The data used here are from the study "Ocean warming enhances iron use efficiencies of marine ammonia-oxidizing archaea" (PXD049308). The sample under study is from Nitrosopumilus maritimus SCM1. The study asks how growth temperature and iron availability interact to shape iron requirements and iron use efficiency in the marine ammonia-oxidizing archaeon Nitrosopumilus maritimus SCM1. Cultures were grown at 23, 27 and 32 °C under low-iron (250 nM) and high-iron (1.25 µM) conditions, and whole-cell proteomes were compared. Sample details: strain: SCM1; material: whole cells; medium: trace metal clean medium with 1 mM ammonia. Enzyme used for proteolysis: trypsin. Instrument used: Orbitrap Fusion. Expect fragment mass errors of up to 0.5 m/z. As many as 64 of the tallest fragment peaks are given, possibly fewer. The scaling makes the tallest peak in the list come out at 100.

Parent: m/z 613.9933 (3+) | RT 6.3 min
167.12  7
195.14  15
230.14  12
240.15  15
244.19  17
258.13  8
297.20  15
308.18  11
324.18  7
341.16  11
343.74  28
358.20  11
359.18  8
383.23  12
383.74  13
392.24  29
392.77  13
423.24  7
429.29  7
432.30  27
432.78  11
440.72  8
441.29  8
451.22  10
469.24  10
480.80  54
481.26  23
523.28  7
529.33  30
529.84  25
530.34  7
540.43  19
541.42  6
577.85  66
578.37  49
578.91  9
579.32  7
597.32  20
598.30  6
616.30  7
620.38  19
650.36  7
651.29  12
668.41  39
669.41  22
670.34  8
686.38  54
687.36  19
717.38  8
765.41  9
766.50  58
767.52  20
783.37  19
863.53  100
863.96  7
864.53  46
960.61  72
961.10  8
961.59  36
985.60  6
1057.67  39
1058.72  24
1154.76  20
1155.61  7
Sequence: EQTQQAPPPPPEPAKPK
Probability: 0.99
Modifications: none | Calculated mass: 1838.9527 Da | Error: +2.9 ppm | Matched intensity: 66% | Protein match: Trans-sialidase (Nmar_0559, A9A242) | Neutral mass: 1838.958 Da | Stretches of unproven order: E1-Q2, T3-A6, P13-K15, P16-K17
Assignments:
167.12  7 "unassigned"
195.14  15 "unassigned"
230.14  12 "a2"
240.15  15 "b2-H2O"
244.19  17 "y2"
258.13  8 "b2"
297.20  15 "unassigned"
308.18  11 "unassigned"
324.18  7 "unassigned"
341.16  11 "b3-H2O"
343.74  28 "b6++"
358.20  11 "unassigned"
359.18  8 "unassigned"
383.23  12 "unassigned"
383.74  13 "y7++"
392.24  29 "b7++"
392.77  13 "unassigned"
423.24  7 "y8-H2O++"
429.29  7 "unassigned"
432.30  27 "y8++"
432.78  11 "unassigned"
440.72  8 "b8++"
441.29  8 "unassigned"
451.22  10 "unassigned"
469.24  10 "b4-H2O"
480.80  54 "y9++"
481.26  23 "unassigned"
523.28  7 "y5-NH3"
529.33  30 "unassigned"
529.84  25 "unassigned"
530.34  7 "unassigned"
540.43  19 "y5"
541.42  6 "y5 iso1"
577.85  66 "y11++"
578.37  49 "unassigned"
578.91  9 "unassigned"
579.32  7 "unassigned"
597.32  20 "b5-H2O"
598.30  6 "unassigned"
616.30  7 "unassigned"
620.38  19 "unassigned"
650.36  7 "unassigned"
651.29  12 "unassigned"
668.41  39 "b6-H2O or y13-H2O++"
669.41  22 "y6"
670.34  8 "y6 iso1"
686.38  54 "b6"
687.36  19 "b6 iso1"
717.38  8 "unassigned"
765.41  9 "b7-H2O"
766.50  58 "y7"
767.52  20 "y7 iso1"
783.37  19 "b7"
863.53  100 "y8"
863.96  7 "unassigned"
864.53  46 "unassigned"
960.61  72 "y9"
961.10  8 "unassigned"
961.59  36 "unassigned"
985.60  6 "unassigned"
1057.67  39 "y10"
1058.72  24 "y10 iso1"
1154.76  20 "y11"
1155.61  7 "y11 iso1"